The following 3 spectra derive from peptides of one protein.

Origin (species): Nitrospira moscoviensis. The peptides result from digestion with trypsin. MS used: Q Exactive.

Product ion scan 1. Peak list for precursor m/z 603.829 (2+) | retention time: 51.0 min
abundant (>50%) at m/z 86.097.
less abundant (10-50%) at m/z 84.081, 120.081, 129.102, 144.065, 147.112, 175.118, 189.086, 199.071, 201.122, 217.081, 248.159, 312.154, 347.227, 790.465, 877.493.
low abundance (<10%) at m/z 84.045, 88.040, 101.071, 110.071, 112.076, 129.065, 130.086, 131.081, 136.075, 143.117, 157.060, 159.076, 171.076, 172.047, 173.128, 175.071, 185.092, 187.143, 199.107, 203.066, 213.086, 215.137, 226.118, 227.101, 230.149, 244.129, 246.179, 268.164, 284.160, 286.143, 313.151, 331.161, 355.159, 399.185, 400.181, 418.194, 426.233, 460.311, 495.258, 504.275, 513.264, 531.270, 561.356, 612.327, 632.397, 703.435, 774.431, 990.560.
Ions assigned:
- 147.11: y1
- 248.16: y2
- 347.23: y3
- 460.31: y4
- 561.36: y5
- 632.40: y6
- 703.44: y7
- 790.47: y8
- 877.49: y9
- 217.08: b2
- 129.10: y1-H2O
- 130.09: y1-NH3
- 230.15: y2-H2O
- 199.07: b2-H2O
- 312.15: b3-H2O
- 399.19: b4-H2O
- 88.04: a1
- 189.09: a2
- 131.08: int SA-CO
- 157.06: int SS-H2O
- 159.08: int SA
- 173.13: int LS-CO
- 175.07: int SS
- 187.14: int TL-CO
- 201.12: int LS
- 215.14: int TL
- 226.12: int AAT-H2O
- 244.13: int AAT
- 331.16: int SAAT
- 84.08: immonium K-NH3
- 86.10: immonium L/I
Peptide call: DTLSSAATIVTK
ID confidence: high

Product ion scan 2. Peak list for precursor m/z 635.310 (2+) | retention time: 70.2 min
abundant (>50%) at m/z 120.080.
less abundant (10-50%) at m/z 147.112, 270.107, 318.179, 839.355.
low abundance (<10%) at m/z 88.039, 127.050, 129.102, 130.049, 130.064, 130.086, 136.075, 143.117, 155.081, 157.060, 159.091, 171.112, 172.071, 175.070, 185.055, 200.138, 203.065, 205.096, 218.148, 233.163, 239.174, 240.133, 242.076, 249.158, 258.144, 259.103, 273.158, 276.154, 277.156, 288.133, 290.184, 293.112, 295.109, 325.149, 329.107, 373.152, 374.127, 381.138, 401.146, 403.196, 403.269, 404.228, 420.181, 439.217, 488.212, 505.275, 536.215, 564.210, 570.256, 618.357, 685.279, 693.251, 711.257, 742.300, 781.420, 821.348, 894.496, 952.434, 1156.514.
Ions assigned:
- 147.11: y1
- 276.15: y2
- 439.22: y3
- 570.26: y4
- 685.28: y5
- 742.30: y6
- 839.36: y7
- 420.18: y7++
- 952.43: y8
- 171.11: b2
- 318.18: b3
- 129.10: y1-H2O
- 130.09: y1-NH3
- 258.14: y2-H2O
- 821.35: y7-H2O
- 143.12: a2
- 290.18: a3
- 155.08: int PG
- 205.10: int GF
- 270.11: int PGD
- 293.11: int YE
- 295.11: int MY
- 401.15: int PGDM
- 564.21: int PGDMY
- 693.25: int PGDMYE
- 88.04: immonium D
- 120.08: immonium F
- 136.08: immonium Y
Peptide call: LGFLPGDMYEK
ID confidence: high

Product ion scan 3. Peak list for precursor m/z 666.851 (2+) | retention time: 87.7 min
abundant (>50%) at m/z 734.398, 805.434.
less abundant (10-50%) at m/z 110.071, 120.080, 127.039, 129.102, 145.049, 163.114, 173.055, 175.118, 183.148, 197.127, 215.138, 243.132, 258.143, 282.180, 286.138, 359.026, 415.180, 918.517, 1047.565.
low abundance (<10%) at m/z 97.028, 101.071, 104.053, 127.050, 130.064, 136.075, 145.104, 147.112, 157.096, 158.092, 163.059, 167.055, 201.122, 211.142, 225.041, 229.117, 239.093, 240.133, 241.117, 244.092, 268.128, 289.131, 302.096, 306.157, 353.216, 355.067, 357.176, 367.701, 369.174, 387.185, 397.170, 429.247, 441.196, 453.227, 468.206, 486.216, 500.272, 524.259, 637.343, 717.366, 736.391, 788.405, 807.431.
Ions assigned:
- 175.12: y1
- 306.16: y2
- 453.23: y3
- 524.26: y4
- 637.34: y5
- 734.40: y6
- 367.70: y6++
- 805.43: y7
- 918.52: y8
- 1047.57: y9
- 173.06: b2
- 286.14: b3
- 415.18: b4
- 158.09: y1-NH3
- 289.13: y2-NH3
- 717.37: y6-NH3
- 788.41: y7-NH3
- 268.13: b3-H2O
- 397.17: b4-H2O
- 258.14: a3
- 387.19: a4
- 183.15: int PL-CO
- 201.12: int DI-CO
- 211.14: int PL
- 215.14: int IE-CO
- 229.12: int DI
- 243.13: int IE
- 282.18: int IAP
- 353.22: int APLA
- 429.25: int PLAF
- 104.05: immonium M
- 120.08: immonium F
Peptide call: GDIEIAPLAFMR
ID confidence: high

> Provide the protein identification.
PhoH-like protein (ybeZ, A0A0K2GJL4).

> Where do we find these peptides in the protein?
DTLSSAATIVTK (99-110), LGFLPGDMYEK (177-187), GDIEIAPLAFMR (215-226).

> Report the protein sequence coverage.
The peptides cover 35 of the 359 residues, i.e. 10%.